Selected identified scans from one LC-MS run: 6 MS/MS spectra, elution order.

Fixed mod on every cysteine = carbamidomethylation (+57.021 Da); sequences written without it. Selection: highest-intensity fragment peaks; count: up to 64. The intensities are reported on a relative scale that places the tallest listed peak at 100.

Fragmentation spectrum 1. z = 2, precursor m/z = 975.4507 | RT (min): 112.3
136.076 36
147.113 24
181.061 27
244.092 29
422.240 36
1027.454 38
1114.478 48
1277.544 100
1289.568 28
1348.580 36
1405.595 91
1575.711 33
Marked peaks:
y1 +K 147.113
y4 +FGA 422.240
y10 1027.454
y11 +S 1114.478
y12 +Y 1277.544
y13 +A 1348.580
y14 +G 1405.595
y16 +GL 1575.711
b3-H2O 244.092
Imm-Y 136.076
Sequences that fit:
* SSSIGLGAYSGSNESMFGAK | fairly high, 90%
Elemental formula: C82H128N22O31S
Explained intensity: 90%
Bond coverage: 8 of 19
Measured neutral mass: 1948.887 Da

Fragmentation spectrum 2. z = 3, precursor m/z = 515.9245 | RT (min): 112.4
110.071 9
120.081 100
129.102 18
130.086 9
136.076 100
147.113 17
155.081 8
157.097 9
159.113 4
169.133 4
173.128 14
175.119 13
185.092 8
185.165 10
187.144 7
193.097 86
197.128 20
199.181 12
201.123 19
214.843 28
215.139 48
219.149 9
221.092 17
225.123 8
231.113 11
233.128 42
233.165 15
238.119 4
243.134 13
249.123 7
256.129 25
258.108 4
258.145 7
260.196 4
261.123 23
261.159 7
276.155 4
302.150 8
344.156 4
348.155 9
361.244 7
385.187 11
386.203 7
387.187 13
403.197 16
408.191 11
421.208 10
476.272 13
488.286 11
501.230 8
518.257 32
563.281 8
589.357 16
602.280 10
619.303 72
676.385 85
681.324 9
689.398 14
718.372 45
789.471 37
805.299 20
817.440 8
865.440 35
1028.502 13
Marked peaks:
y1 +K 147.113
y2 +E 276.155
y5 +TNQ 619.303
y6 +V 718.372
y7 +F 865.440
y9^2+ +PY 563.281
b2 +GY 221.092
b4 +LS 421.208
b5 +P 518.257
b6 +Y 681.324
b9 +FVT 1028.502
y1-H2O 129.102
y1-NH3 130.086
y2-H2O 258.145
y3-H2O 386.203
y3-NH3 387.187
y4-NH3 501.230
y5-NH3 602.280
b4-H2O 403.197
a2 193.097
internal SP-CO 157.097
internal LS-CO 173.128
internal SP 185.092
internal LS 201.123
internal PY-CO 233.128
internal QE 258.108
internal PY 261.123
internal TNQ 344.156
internal SPY 348.155
internal PYF 408.191
Imm-F 120.081
Imm-Y 136.076
Sequences that fit:
* GYLSPYFVTNQEK | high, 99%
Elemental formula: C72H104N16O22
Explained intensity: 61%
Bond coverage: 9 of 12
Measured neutral mass: 1544.752 Da

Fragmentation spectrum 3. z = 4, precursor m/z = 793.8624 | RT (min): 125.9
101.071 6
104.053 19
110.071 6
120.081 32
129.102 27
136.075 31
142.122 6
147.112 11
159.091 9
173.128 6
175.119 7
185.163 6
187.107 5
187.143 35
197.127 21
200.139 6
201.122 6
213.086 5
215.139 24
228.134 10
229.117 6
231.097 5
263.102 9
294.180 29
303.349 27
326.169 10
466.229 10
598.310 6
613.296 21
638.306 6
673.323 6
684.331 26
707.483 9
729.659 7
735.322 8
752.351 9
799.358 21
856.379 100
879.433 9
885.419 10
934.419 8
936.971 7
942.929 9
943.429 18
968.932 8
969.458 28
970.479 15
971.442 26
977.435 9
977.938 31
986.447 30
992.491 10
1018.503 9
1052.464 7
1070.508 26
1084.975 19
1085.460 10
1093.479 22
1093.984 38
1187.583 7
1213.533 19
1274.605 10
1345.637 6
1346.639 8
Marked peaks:
y1 +K 147.112
y2 +F 294.180
y4 +GD 466.229
y5 +F 613.296
y6 +A 684.331
y7 +D 799.358
y8 +G 856.379
y9 +L 969.458
y10 +T 1070.508
b8 971.442
b15^2+ 885.419
b16^2+ +D 942.929
b17^2+ +S 986.447
b19^3+ +MT 735.322
y1-H2O 129.102
b16-NH3^2+ 934.419
b17-H2O^2+ 977.435
b17-NH3^2+ 977.938
b19-H2O^2+ 1093.479
b19-NH3^2+ 1093.984
a1 101.071
internal TL-CO 187.143
internal TL-H2O 197.127
internal LN-CO 200.139
internal LD-CO 201.122
internal TL 215.139
internal LN 228.134
internal LD 229.117
internal DF 263.102
Imm-M 104.053
Imm-F 120.081
b16^2+ iso1 943.429
Sequences that fit:
* QEEREALDKLNAEQDDSMTLGDAFGDFK | fairly high, 90%
Elemental formula: C133H206N36O52S
Explained intensity: 69%
Bond coverage: 13 of 27
Measured neutral mass: 3171.420 Da

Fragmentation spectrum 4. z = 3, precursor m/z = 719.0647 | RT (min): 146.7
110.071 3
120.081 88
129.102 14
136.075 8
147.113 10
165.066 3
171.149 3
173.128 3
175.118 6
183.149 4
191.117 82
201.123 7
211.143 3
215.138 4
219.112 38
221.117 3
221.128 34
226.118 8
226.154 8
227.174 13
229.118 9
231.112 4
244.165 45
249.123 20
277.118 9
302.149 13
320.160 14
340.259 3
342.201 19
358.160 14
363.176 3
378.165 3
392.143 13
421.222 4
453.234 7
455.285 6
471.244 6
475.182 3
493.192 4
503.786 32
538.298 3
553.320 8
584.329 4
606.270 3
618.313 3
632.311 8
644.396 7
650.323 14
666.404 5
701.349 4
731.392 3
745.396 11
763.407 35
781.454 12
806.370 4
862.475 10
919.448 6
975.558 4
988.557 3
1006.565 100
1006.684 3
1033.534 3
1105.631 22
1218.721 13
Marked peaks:
y1 +K 147.113
y2 +P 244.165
y6 644.396
y7 +H 781.454
y9 +PQ 1006.565
y9^2+ 503.786
y10 +V 1105.631
y10^2+ 553.320
y11 +L 1218.721
y12^2+ +L 666.404
b2 +AF 219.112
b3 +T 320.160
y1-H2O 129.102
y2-H2O 226.154
y9-H2O 988.557
b3-H2O 302.149
b7-H2O 806.370
b8-H2O 919.448
a2 191.117
internal TV-CO 173.128
internal LP-CO 183.149
internal TV 201.123
internal LP 211.143
internal FT-CO 221.128
internal PQ 226.118
internal LL 227.174
internal DL 229.118
internal FT-H2O 231.112
internal FT 249.123
internal FE 277.118
internal LLL 340.259
internal DLL 342.201
internal EDL 358.160
internal PQH 363.176
internal TFE 378.165
internal FED 392.143
internal DLLL 455.285
internal EDLL 471.244
internal TFED 493.192
internal PQHSTV 650.323
Imm-H 110.071
Imm-F 120.081
Sequences that fit:
* AFTFEDLLLVPQHSTVLPK | high, 99%
Elemental formula: C102H159N23O28
Explained intensity: 84%
Bond coverage: 10 of 18
Measured neutral mass: 2154.172 Da

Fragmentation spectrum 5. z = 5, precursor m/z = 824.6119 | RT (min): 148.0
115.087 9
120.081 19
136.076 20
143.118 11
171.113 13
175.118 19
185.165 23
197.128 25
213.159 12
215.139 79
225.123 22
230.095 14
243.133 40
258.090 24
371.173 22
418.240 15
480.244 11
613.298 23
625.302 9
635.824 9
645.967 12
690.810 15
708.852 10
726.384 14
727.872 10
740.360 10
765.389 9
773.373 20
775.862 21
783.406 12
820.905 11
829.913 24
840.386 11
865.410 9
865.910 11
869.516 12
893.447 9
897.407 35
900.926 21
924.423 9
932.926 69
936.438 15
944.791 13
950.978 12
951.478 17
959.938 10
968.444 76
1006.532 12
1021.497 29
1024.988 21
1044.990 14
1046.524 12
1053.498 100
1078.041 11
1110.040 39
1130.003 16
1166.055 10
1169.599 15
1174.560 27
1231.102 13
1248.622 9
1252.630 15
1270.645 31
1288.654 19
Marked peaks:
y1 +R 175.118
y3 +KD 418.240
y10^2+ 690.810
y12^2+ +GL 775.862
y13^2+ +E 840.386
y14^2+ +N 897.407
y15^2+ +A 932.926
y16^2+ +A 968.444
y16^3+ 645.967
y17^2+ +L 1024.988
y18^2+ +G 1053.498
y19^2+ +I 1110.040
y19^3+ 740.360
y20^2+ +E 1174.560
y21^2+ +L 1231.102
b2 +EL 243.133
b11 1288.654
b13^2+ +PC 773.373
b14^2+ +I 829.913
b16^2+ +LE 950.978
y14-CH4SO^2+ 865.410
y15-CH4SO^2+ 900.926
y16-NH3^2+ 959.938
y18-CH4SO^2+ 1021.497
y18-NH3^2+ 1044.990
y19-CH4SO^2+ 1078.041
y20-NH3^2+ 1166.055
b2-H2O 225.123
b5-H2O 480.244
b8-H2O 893.447
b9-H2O 1006.532
b10-H2O 1169.599
b11-H2O 1270.645
b11-H2O^2+ 635.824
b14-H2O^2+ 820.905
a2 215.139
internal LG-CO 143.118
internal LG 171.113
internal PC-CO 230.095
internal PC 258.090
internal PCI 371.173
internal PCILE 613.298
internal PCILEI 726.384
Imm-Y 136.076
y14-CH4SO^2+ iso1 865.910
b16^2+ iso1 951.478
Sequences that fit:
* ELGPTYIHLYTPCILEIGLAANEGLWEM[Oxidation]KEQDKDR | fairly high, 90%
Elemental formula: C183H284N46O58S2
Explained intensity: 82%
Bond coverage: 16 of 34
Measured neutral mass: 4118.023 Da

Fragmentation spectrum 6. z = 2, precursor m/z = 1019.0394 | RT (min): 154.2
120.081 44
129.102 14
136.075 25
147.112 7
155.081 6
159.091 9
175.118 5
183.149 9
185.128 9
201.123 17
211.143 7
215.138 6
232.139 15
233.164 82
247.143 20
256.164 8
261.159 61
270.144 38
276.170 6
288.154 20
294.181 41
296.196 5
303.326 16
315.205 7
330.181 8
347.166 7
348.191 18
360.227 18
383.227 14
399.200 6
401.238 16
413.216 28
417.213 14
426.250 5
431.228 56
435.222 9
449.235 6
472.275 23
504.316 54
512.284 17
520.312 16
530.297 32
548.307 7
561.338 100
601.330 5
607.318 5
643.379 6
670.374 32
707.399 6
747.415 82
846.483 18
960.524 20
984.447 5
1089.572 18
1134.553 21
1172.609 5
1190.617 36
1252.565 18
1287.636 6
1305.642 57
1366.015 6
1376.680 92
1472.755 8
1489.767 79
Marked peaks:
y1 +K 147.112
y2 +F 294.181
y4 +PI 504.316
y5 +G 561.338
y6 +W 747.415
y7 +V 846.483
y8 +N 960.524
y9 +E 1089.572
y10 +T 1190.617
y11 +D 1305.642
y12 +A 1376.680
y13 +L 1489.767
b2 +FI 261.159
b3 +S 348.191
b4 +T 449.235
b5 +V 548.307
y1-H2O 129.102
y2-H2O 276.170
y10-H2O 1172.609
y11-H2O 1287.636
b3-H2O 330.181
b4-H2O 431.228
b5-H2O 530.297
b6-H2O 643.379
a2 233.164
a5 520.312
internal GP 155.081
internal PI-CO 183.149
internal LA 185.128
internal IS 201.123
internal PI 211.143
internal STV-H2O 270.144
internal STV 288.154
internal ISTV 401.238
Imm-F 120.081
Imm-W 159.091
Sequences that fit:
* FISTVLADTENVWGPIFK | high, 99%
Elemental formula: C97H145N21O27
Explained intensity: 76%
Bond coverage: 15 of 17
Measured neutral mass: 2036.064 Da

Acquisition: Conditions of this sample: organism: microbial mat metagenome (Epsilon- and Gammaproteobacteria); material: filamentous microbial biofilm; setting: shallow-water marine gas vent, about 3 m depth; extract: total protein, Laemmli buffer and urea, in-gel trypsin digest; method: label-free nanoLC-MS/MS, C18, Q Exactive HF, data-dependent acquisition. Cleaved with trypsin.